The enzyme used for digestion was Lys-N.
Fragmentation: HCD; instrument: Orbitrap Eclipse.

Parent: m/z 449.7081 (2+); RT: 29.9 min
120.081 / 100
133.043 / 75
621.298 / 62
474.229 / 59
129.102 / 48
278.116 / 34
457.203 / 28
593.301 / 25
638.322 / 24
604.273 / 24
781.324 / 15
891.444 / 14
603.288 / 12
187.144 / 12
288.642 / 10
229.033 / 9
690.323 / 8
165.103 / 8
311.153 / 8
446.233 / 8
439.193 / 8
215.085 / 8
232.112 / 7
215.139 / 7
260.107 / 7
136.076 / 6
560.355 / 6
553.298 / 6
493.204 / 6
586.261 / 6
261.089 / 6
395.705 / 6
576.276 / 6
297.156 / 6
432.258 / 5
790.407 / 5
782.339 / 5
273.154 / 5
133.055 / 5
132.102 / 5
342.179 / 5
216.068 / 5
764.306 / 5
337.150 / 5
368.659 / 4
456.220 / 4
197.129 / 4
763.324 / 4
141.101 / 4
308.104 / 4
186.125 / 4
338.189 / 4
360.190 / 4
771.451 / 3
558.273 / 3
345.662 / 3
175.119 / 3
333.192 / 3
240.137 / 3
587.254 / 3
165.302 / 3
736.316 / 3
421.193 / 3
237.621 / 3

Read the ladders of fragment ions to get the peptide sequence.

The neutral mass is 897.402 Da for the 2+ precursor at m/z 449.7081.

b ions, from the N-terminus, starting at a proton (1.007):
b2 186.125: +185.118 = a gap that fits G + K (order open)
b3 273.154: +87.029 = S
b4 360.190: +87.036 = S
b5 474.229: +114.039 = N
b6 621.298: +147.069 = F
b7 781.324: +160.026 = C(+57.02)
Subtract the last b ion from the whole peptide (MH+, less water): 99.07 = V

What the steps support is [gap 185.118]SSNFC[Carbamidomethyl]V; they leave the rest open.

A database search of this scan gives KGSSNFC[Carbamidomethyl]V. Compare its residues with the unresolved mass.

185.118 = KG (calculated 185.116)
Peptide mass: 897.401 Da (calculated).

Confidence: near certain, 99%
Ions assigned:
120.081 Imm-F
133.043 Imm-C(cam)
186.125 b2
237.621 b5^2+
260.107 y2-18
273.154 b3
278.116 y2
308.104 int FC[Carbamidomethyl]
311.153 b6^2+
342.179 b4-18
360.190 b4
446.233 a5
456.220 b5-18
457.203 b5-17
474.229 b5
593.301 a6
603.288 b6-18
604.273 b6-17
621.298 b6
763.324 b7-18
764.306 b7-17
781.324 b7